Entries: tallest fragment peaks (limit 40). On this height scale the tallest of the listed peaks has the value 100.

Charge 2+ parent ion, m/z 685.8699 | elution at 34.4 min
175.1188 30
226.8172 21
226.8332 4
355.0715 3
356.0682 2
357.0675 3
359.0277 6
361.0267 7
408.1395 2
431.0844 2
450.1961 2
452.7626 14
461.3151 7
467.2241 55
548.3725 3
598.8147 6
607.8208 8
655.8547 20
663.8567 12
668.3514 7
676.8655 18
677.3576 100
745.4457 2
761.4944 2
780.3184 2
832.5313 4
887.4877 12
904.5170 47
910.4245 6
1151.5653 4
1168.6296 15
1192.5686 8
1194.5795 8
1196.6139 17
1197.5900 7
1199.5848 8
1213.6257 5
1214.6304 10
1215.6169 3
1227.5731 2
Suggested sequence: [TMTpro]-RLNTDYER (75%)
Assignments: 175.1188 = y1 | 408.1395 = int DYE | 450.1961 = y3-NH3 | 452.7626 = b5²⁺ | 461.3151 = b1 | 467.2241 = y3 | 598.8147 = b7²⁺ | 676.8655 = parent-H2O²⁺ | 677.3576 = parent-NH3²⁺ | 780.3184 = y6-NH3 | 887.4877 = b5-NH3 | 904.5170 = b5 | 910.4245 = y7 | 1168.6296 = a7 | 1196.6139 = b7

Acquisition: Biological source: Bdellovibrio bacteriovorus HD100. Sample details: strain: HD100 and K-12 MG1655; material: cell pellet; genotype: wild type; medium: Ca/HEPES buffer. Enzyme: trypsin. Mass spectrometer: Orbitrap Fusion Lumos.